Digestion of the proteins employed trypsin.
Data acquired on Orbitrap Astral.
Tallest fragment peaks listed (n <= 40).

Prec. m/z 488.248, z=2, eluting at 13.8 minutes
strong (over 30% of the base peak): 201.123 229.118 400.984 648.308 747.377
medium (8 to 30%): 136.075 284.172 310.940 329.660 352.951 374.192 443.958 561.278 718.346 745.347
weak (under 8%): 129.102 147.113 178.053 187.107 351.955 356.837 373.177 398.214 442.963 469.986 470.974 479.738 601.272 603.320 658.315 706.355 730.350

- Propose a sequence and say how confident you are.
  DLVSYNHK 99%

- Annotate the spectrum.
  y1	147.113
y2	284.172
y3	398.214
y4	561.278
y5	648.308
y6	747.377
y6(2+)	374.192
b2	229.118
y1-H2O	129.102
y6-NH3	730.350
a2	201.123
precursor-NH3(2+)	479.738
int VS	187.107
immonium Y	136.075

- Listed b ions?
  b2.